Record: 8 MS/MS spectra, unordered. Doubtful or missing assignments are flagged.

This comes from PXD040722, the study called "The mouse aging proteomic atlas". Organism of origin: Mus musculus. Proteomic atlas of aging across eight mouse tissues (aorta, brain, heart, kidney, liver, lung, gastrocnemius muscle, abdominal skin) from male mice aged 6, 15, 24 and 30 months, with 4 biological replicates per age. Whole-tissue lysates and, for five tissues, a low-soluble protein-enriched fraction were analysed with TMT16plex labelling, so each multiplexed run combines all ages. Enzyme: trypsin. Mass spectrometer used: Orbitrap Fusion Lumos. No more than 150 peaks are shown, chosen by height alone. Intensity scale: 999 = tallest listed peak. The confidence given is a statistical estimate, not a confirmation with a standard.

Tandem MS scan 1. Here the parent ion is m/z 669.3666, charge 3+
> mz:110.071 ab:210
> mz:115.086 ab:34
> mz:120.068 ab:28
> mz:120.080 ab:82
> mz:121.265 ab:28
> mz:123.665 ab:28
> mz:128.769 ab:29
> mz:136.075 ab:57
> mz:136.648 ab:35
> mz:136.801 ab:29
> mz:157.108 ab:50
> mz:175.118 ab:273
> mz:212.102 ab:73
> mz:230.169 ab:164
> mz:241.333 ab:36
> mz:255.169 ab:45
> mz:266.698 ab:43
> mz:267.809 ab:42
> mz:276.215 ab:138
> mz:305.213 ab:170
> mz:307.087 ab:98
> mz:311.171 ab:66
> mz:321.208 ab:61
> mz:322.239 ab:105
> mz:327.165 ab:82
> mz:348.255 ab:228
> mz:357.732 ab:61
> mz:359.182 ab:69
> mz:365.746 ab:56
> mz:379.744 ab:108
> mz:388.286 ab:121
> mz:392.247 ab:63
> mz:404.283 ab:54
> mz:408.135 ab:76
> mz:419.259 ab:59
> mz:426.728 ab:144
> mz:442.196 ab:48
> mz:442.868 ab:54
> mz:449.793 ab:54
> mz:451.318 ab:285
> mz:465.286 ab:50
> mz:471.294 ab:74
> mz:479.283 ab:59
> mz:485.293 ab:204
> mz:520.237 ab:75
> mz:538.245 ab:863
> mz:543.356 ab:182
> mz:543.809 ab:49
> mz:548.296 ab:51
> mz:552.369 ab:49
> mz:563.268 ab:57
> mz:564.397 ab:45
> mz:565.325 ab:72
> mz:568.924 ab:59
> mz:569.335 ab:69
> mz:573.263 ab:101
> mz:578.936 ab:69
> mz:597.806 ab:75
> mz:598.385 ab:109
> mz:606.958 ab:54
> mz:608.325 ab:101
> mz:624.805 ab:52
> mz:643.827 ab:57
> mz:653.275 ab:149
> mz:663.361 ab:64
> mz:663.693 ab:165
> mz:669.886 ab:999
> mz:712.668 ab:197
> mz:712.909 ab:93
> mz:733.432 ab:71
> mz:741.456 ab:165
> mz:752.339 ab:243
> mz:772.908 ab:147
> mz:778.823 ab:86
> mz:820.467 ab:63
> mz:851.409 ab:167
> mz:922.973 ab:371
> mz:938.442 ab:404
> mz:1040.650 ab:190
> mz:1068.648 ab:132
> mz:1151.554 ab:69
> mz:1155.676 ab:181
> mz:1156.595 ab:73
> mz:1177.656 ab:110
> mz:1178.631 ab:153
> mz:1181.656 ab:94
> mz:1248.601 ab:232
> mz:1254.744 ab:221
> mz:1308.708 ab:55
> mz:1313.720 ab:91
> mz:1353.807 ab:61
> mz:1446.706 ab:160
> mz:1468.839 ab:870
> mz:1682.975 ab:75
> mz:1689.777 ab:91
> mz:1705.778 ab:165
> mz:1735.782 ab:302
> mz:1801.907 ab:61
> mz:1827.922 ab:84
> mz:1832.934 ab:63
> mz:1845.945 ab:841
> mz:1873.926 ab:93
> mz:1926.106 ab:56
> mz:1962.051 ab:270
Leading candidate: [+304.2071]-RVPTPNVSVVDLTC[+45.9877]R
Confidence: 0.90
Assigned peaks: 157.108 (y(1)-H2O), 175.118 (y(1)), 212.102 (int PN), 305.213 (intact tag), 307.087 (y(2)-NH3), 311.171 (int PNV), 379.744 (b(4)²⁺), 408.135 (y(3)-NH3), 485.293 (b(6)²⁺), 520.237 (y(4)-H2O), 538.245 (y(4)), 543.356 (b(2)-NH3), 569.335 (b(8)-H2O²⁺), 624.805 (y(11)²⁺), 653.275 (y(5)), 663.361 (precursor-H2O³⁺), 663.693 (precursor-NH3³⁺), 741.456 (b(4)-NH3), 752.339 (y(6)), 851.409 (y(7)), 938.442 (y(8)), 1040.650 (a(7)), 1068.648 (b(7)), 1151.554 (y(10)), 1155.676 (b(8)), 1248.601 (y(11)), 1254.744 (b(9)), 1353.807 (b(10)), 1446.706 (y(13)), 1468.839 (b(11)), 1682.975 (b(13))

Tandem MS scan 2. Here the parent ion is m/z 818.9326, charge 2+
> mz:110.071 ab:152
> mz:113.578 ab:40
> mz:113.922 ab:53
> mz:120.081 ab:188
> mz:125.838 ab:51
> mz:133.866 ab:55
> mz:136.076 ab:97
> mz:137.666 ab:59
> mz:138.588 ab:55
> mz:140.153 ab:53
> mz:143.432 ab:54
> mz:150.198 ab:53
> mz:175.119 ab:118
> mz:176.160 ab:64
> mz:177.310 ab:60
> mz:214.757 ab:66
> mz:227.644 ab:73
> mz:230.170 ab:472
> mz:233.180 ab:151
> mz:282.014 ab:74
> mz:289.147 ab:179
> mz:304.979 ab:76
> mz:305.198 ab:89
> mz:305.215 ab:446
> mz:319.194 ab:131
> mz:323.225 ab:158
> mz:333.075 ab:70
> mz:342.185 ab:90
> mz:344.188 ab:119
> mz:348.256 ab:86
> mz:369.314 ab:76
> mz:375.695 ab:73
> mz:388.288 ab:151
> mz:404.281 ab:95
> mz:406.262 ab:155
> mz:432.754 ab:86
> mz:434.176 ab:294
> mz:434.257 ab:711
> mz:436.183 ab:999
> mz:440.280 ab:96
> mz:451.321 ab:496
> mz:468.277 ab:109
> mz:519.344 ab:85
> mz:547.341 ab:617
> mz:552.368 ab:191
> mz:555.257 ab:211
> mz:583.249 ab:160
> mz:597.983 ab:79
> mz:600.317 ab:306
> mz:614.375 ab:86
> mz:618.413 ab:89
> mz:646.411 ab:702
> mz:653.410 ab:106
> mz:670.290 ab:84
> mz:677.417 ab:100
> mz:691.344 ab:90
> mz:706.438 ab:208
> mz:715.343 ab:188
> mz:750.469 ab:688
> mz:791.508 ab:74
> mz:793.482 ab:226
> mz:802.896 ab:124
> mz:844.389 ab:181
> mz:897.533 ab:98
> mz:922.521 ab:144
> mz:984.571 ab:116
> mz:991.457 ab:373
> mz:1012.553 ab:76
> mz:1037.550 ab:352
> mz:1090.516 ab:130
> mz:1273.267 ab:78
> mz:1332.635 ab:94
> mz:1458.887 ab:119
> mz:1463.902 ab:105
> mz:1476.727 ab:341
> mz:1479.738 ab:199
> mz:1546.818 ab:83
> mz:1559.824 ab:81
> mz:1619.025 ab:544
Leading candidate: [+304.2071]-ELVFEDC[+45.9877]K[+304.2071]
Confidence: 0.90
Assigned peaks: 120.081 (imm(F)), 305.215 (intact tag), 406.262 (a(1)), 434.257 (b(1)), 451.321 (y(1)), 519.344 (a(2)), 547.341 (b(2)), 600.317 (y(2)), 618.413 (a(3)), 646.411 (b(3)), 715.343 (y(3)), 793.482 (b(4)), 844.389 (y(4)), 922.521 (b(5)), 991.457 (y(5)), 1037.550 (b(6)), 1090.516 (y(6))

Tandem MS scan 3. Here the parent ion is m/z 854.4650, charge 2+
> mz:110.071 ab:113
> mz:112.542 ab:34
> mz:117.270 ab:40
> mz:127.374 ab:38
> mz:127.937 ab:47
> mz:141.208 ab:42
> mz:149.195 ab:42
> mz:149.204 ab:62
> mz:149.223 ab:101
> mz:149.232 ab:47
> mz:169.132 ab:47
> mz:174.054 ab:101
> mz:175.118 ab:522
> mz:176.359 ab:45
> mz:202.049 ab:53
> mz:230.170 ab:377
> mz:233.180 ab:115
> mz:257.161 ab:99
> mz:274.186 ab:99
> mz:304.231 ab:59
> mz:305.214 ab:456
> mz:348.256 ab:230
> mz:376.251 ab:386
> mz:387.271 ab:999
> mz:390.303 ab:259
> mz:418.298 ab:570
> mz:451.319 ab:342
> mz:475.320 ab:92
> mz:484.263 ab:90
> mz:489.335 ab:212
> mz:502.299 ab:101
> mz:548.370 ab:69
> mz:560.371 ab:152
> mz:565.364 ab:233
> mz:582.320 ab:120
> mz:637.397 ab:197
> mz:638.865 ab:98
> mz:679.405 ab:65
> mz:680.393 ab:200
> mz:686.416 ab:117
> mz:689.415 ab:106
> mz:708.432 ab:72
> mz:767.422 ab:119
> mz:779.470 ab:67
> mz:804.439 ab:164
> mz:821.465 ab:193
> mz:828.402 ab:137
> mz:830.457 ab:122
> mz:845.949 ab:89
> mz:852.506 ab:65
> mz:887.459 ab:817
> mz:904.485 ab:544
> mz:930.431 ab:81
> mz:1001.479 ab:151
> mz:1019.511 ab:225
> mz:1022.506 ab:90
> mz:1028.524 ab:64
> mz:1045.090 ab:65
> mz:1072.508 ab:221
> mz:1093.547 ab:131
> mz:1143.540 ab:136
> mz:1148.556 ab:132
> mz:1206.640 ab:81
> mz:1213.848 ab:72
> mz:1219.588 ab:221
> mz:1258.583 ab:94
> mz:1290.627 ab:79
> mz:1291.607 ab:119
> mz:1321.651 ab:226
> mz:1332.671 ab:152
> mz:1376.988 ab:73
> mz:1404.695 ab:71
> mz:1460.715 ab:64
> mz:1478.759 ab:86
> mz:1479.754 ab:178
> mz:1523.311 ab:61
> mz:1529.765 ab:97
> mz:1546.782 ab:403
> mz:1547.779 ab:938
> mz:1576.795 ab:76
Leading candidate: (+304.21)-ALAEDW(+31.99)ALDLVR
Confidence: 0.90
Precursor mass error: -0.6 ppm
Assigned peaks: 175.118 (y(1)), 257.161 (y(2)-NH3), 274.186 (y(2)), 305.214 (intact tag), 348.256 (a(1)), 376.251 (b(1)), 387.271 (y(3)), 489.335 (b(2)), 502.299 (y(4)), 560.371 (b(3)), 686.416 (y(6)), 689.415 (b(4)), 804.439 (b(5)), 845.949 (precursor-NH3²⁺), 887.459 (y(7)-NH3), 904.485 (y(7)), 1019.511 (y(8)), 1022.506 (b(6)), 1093.547 (b(7)), 1148.556 (y(9)), 1206.640 (b(8)), 1219.588 (y(10)), 1321.651 (b(9)), 1332.671 (y(11))

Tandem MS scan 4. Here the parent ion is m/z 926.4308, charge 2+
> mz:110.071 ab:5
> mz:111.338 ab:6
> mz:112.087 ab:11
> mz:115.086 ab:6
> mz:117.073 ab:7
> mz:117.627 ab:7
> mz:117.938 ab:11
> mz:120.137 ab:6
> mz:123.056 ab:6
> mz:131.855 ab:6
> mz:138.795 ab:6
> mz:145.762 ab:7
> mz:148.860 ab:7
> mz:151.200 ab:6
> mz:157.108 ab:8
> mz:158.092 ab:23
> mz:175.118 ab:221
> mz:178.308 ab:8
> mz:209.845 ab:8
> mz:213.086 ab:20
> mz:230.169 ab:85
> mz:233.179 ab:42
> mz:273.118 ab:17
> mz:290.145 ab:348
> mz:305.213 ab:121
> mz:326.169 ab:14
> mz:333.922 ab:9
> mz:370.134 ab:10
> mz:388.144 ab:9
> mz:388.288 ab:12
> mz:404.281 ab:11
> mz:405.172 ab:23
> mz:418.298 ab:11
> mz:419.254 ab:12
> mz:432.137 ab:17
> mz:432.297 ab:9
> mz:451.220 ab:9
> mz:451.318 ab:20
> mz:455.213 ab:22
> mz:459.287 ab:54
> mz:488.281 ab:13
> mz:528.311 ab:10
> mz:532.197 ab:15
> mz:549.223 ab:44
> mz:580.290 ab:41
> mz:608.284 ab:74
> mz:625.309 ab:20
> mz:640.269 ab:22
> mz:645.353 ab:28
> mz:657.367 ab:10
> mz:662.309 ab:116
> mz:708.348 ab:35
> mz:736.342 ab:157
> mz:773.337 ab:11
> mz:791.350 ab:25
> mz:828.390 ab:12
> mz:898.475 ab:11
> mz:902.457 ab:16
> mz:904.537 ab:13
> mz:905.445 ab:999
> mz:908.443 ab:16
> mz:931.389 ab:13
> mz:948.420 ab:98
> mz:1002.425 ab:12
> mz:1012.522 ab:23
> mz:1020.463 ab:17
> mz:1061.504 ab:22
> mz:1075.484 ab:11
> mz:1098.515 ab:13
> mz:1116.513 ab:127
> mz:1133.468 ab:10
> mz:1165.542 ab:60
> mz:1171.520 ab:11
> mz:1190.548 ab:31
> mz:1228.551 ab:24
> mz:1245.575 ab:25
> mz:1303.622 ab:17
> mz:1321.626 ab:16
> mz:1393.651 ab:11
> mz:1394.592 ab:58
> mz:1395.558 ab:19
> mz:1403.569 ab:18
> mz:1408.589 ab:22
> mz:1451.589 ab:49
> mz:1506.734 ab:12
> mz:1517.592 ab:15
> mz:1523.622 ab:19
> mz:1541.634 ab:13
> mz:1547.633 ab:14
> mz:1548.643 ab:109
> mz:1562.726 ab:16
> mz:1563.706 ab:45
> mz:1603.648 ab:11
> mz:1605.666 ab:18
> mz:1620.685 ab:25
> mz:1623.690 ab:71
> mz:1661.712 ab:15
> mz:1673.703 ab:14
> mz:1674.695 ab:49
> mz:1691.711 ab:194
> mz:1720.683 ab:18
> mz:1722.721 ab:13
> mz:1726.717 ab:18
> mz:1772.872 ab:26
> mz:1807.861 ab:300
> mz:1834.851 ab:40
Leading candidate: [+304.2071]-PGC[+45.9877]QPDLELGSDDR
Confidence: 0.90
Assigned peaks: 112.087 (imm(R-NH3)), 157.108 (y(1)-H2O), 158.092 (y(1)-NH3), 175.118 (y(1)), 273.118 (y(2)-NH3), 290.145 (y(2)), 305.213 (intact tag), 326.169 (int PDL), 388.144 (y(3)-NH3), 405.172 (y(3)), 432.137 (int GC[+45.9877]QP), 455.213 (int PDLE), 459.287 (b(2)), 532.197 (y(5)-NH3), 549.223 (y(5)), 580.290 (a(3)), 608.284 (b(3)), 662.309 (y(6)), 708.348 (a(4)), 736.342 (b(4)), 773.337 (y(7)-H2O), 791.350 (y(7)), 931.389 (b(6)-NH3), 948.420 (b(6)), 1002.425 (y(9)-NH3), 1061.504 (b(7)), 1116.513 (y(10)), 1190.548 (b(8)), 1303.622 (b(9))

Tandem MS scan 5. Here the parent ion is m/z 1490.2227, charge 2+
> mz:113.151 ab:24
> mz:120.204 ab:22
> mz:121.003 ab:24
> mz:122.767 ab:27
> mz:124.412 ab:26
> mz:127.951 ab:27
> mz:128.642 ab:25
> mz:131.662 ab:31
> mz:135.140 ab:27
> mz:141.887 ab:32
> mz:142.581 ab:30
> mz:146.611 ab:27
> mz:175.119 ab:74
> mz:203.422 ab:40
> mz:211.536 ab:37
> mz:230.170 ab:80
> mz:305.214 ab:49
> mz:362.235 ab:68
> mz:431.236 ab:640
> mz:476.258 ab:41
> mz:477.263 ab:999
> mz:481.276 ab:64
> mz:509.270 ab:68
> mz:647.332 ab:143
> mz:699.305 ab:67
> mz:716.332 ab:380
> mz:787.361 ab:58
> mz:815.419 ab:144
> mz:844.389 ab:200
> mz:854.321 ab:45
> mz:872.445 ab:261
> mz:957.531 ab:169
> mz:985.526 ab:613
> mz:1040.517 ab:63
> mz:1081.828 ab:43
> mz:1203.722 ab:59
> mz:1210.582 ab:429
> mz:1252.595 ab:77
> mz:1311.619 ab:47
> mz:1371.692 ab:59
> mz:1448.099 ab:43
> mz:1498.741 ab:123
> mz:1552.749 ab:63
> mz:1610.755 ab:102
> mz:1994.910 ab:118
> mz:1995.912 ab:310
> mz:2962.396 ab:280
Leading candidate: (+304.21)-GDP(+15.99)GPAGLP(+15.99)GSQGAP(+15.99)GTP(+15.99)GPVGAP(+15.99)GDAGQR
Confidence: 0.70
Assigned peaks: 175.119 (y(1)), 305.214 (intact tag), 362.235 (b(1)), 431.236 (y(4)), 477.263 (b(2)), 509.270 (int P(+15.99)GPAGL), 647.332 (b(4)), 699.305 (y(7)-NH3), 716.332 (y(7)), 787.361 (y(8)), 815.419 (b(6)), 844.389 (y(9)), 872.445 (b(7)), 957.531 (a(8)), 985.526 (b(8)), 1040.517 (y(11)), 1210.582 (y(13)), 1311.619 (y(14)), 1498.741 (b(14)), 1552.749 (y(17)), 1994.910 (y(22))

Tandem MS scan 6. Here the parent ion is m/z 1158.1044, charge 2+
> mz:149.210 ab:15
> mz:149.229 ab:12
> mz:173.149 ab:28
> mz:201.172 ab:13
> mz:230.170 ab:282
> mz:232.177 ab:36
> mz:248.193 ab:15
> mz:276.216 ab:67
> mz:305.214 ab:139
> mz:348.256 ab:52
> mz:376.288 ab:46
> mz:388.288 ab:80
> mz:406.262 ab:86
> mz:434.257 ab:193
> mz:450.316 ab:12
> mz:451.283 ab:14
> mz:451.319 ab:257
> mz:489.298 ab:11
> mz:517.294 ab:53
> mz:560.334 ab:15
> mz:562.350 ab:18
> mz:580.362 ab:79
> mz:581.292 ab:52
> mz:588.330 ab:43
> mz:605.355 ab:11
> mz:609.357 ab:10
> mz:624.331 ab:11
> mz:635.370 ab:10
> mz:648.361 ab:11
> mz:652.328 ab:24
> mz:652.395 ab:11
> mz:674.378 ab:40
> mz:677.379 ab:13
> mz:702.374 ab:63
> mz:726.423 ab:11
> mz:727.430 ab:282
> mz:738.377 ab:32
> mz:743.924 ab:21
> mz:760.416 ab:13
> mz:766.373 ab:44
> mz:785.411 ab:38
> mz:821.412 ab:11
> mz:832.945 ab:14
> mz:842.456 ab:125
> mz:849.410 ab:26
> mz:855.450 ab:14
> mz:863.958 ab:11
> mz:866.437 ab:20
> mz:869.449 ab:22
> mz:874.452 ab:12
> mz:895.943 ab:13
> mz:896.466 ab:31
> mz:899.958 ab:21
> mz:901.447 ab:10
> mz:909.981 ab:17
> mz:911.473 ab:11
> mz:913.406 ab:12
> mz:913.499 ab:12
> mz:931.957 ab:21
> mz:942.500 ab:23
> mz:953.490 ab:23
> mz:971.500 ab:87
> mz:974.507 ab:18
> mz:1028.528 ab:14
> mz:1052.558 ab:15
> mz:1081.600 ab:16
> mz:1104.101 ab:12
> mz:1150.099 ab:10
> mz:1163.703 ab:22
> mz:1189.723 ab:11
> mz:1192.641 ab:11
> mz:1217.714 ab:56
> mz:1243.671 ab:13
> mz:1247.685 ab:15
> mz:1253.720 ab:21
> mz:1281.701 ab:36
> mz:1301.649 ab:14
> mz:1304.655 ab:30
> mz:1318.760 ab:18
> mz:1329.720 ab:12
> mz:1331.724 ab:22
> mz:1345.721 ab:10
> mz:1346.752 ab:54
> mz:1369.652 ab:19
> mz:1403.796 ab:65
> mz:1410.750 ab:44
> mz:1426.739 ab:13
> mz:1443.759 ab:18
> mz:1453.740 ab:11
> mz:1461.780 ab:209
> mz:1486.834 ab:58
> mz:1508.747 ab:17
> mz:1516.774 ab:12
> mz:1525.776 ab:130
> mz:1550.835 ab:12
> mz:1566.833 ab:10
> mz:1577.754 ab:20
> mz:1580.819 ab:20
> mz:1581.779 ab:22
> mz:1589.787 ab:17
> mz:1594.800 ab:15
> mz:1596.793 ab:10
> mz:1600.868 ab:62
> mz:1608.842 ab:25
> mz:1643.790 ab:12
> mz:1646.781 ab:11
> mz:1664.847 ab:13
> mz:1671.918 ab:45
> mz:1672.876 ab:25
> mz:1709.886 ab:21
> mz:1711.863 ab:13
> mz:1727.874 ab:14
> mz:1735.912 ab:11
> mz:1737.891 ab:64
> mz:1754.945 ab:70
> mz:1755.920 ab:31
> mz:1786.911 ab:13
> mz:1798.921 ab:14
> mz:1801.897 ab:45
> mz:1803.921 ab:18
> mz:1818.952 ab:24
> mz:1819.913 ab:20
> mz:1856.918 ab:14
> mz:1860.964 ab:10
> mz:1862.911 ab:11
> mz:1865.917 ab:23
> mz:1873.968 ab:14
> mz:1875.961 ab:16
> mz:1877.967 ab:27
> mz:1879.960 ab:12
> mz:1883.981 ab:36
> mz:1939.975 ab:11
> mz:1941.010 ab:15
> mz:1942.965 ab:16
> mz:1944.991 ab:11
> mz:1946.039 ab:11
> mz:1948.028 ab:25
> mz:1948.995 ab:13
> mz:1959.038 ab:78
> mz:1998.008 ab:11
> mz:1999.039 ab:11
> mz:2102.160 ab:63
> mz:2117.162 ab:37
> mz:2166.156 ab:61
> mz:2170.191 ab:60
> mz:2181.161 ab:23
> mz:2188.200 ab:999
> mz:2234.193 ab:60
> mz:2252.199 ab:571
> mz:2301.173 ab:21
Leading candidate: (+304.21)-EM(+15.99)ANMK(+304.21)EEFEK(+304.21) with an M+1 precursor
Confidence: 0.65
Other contenders: (+304.21)-EM(+15.99)AN(+0.98)MK(+304.21)EEFEK(+304.21) [0.25]
Assigned peaks for the leading candidate: 305.214 (intact tag), 406.262 (a(1)), 434.257 (b(1)), 451.319 (y(1)), 517.294 (b(2)-CH4SO), 562.350 (y(2)-H2O), 580.362 (y(2)), 581.292 (b(2)), 588.330 (b(3)-CH4SO), 624.331 (a(3)), 652.328 (b(3)), 702.374 (b(4)-CH4SO), 727.430 (y(3)), 738.377 (a(4)), 766.373 (b(4)), 1329.720 (b(6))

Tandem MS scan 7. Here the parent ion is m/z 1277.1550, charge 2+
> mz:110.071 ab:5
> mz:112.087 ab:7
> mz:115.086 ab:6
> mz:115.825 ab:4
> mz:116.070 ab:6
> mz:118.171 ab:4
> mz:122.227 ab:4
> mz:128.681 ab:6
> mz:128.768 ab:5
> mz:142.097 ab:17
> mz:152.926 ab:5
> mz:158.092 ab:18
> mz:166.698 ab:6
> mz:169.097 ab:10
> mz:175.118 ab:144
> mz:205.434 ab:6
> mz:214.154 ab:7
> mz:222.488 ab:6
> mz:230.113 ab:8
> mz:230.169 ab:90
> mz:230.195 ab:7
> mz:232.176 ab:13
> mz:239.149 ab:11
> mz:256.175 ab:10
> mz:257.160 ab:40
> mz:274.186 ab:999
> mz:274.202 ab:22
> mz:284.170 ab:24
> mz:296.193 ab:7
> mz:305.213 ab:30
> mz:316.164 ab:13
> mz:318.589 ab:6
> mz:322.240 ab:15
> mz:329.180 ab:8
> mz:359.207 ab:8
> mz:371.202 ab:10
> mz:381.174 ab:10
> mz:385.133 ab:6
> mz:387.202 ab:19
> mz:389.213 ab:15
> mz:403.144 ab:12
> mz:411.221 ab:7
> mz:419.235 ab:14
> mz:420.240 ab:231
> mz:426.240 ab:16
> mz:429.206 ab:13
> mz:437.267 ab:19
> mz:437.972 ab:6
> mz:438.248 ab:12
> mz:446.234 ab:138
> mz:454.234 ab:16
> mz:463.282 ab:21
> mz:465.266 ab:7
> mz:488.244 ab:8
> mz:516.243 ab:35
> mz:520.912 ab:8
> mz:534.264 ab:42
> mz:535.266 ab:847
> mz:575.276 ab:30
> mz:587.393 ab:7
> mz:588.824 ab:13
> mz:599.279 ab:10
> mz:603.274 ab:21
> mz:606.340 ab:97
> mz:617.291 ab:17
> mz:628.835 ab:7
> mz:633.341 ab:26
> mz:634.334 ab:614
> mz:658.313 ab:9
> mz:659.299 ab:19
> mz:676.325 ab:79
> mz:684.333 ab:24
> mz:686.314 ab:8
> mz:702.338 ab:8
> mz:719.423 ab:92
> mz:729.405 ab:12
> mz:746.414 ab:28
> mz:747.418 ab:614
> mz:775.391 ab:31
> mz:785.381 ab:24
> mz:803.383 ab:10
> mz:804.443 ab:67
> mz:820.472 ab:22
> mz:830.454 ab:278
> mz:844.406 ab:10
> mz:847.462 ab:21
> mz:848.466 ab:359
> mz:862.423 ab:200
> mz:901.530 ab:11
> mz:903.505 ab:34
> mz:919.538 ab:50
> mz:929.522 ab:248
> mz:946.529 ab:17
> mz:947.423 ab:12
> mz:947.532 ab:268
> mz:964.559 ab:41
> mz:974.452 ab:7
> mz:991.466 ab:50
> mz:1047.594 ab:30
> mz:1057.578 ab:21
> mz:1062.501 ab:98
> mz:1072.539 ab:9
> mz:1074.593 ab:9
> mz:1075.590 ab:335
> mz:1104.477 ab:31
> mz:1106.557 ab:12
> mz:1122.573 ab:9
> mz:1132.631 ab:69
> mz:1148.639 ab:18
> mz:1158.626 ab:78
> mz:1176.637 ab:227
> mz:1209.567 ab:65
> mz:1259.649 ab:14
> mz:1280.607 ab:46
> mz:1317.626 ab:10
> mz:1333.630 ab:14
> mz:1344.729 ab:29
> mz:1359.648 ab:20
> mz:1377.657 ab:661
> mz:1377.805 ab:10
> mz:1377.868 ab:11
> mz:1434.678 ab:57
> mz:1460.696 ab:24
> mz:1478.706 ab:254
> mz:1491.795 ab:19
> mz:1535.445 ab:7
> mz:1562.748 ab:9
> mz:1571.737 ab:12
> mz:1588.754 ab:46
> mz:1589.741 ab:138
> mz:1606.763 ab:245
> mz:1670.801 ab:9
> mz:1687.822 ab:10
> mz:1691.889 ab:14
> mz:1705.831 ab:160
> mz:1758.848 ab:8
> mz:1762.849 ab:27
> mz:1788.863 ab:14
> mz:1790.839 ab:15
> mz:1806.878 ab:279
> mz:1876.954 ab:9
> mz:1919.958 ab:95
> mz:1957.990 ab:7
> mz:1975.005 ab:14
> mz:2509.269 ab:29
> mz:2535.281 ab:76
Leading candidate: (+304.21)-N(+0.98)DVITVQTPAFAESVTEGDVR
Confidence: 0.99
Precursor mass error: +0.9 ppm
Assigned peaks: 112.087 (imm(R-NH3)), 158.092 (y(1)-NH3), 169.097 (int PA), 175.118 (y(1)), 230.113 (int QT), 256.175 (y(2)-H2O), 257.160 (y(2)-NH3), 274.186 (y(2)), 305.213 (intact tag), 316.164 (int PAF), 329.180 (int TVQ), 371.202 (y(3)-H2O), 387.202 (int PAFA), 389.213 (y(3)), 403.144 (int TEGD), 420.240 (b(1)), 429.206 (y(4)-NH3), 446.234 (y(4)), 516.243 (int PAFAE), 535.266 (b(2)), 575.276 (y(5)), 603.274 (int PAFAES), 606.340 (a(3)), 634.334 (b(3)), 658.313 (y(6)-H2O), 659.299 (y(6)-NH3), 676.325 (y(6)), 719.423 (a(4)), 729.405 (b(4)-H2O), 747.418 (b(4)), 775.391 (y(7)), 820.472 (a(5)), 830.454 (b(5)-H2O), 844.406 (y(8)-H2O), 848.466 (b(5)), 862.423 (y(8)), 919.538 (a(6)), 929.522 (b(6)-H2O), 947.532 (b(6)), 991.466 (y(9)), 1047.594 (a(7)), 1057.578 (b(7)-H2O), 1062.501 (y(10)), 1075.590 (b(7)), 1148.639 (a(8)), 1158.626 (b(8)-H2O), 1176.637 (b(8)), 1209.567 (y(11)), 1280.607 (y(12)), 1344.729 (b(10)), 1359.648 (y(13)-H2O), 1377.657 (y(13)), 1460.696 (y(14)-H2O), 1478.706 (y(14)), 1491.795 (b(11)), 1588.754 (y(15)-H2O), 1589.741 (y(15)-NH3), 1606.763 (y(15)), 1687.822 (y(16)-H2O), 1691.889 (b(13)), 1705.831 (y(16)), 1788.863 (y(17)-H2O), 1806.878 (y(17)), 1919.958 (y(18))

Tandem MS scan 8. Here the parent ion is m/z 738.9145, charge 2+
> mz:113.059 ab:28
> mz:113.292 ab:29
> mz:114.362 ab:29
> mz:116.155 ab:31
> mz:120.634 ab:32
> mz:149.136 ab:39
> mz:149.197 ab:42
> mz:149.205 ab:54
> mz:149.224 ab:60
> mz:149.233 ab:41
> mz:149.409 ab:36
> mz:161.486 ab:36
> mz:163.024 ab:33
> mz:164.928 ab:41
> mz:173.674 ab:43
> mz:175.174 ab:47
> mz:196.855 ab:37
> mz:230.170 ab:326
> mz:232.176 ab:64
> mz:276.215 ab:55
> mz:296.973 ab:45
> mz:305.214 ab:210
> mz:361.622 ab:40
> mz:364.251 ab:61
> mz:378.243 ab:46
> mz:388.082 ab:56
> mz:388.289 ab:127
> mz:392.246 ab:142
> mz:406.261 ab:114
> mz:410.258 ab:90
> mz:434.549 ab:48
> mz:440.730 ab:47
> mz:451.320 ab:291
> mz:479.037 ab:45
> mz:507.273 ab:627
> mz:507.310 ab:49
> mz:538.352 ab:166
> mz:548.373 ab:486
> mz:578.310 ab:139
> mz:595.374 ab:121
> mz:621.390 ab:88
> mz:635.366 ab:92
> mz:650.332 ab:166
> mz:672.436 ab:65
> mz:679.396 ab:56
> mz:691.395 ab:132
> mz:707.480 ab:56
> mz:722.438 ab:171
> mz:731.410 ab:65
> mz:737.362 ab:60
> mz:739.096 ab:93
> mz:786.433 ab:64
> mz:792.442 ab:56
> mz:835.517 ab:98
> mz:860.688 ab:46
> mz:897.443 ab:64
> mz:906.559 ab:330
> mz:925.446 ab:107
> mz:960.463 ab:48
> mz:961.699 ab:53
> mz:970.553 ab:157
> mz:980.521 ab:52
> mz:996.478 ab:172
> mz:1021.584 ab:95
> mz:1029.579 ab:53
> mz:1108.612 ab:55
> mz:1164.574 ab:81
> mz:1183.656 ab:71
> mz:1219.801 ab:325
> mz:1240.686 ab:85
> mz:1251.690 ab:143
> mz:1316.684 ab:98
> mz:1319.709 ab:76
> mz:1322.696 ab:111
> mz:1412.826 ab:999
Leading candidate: (+304.21)-SN(+0.98)AITM(+15.99)SK(+304.21)
Confidence: 0.99
Precursor mass error: -0.4 ppm
Assigned peaks: 305.214 (intact tag), 364.251 (a(1)), 392.246 (b(1)), 451.320 (y(1)), 507.273 (b(2)), 538.352 (y(2)), 578.310 (b(3)), 621.390 (y(3)-CH4SO), 691.395 (b(4)), 722.438 (y(4)-CH4SO), 786.433 (y(4)), 792.442 (b(5)), 835.517 (y(5)-CH4SO), 906.559 (y(6)-CH4SO), 970.553 (y(6)), 1021.584 (y(7)-CH4SO)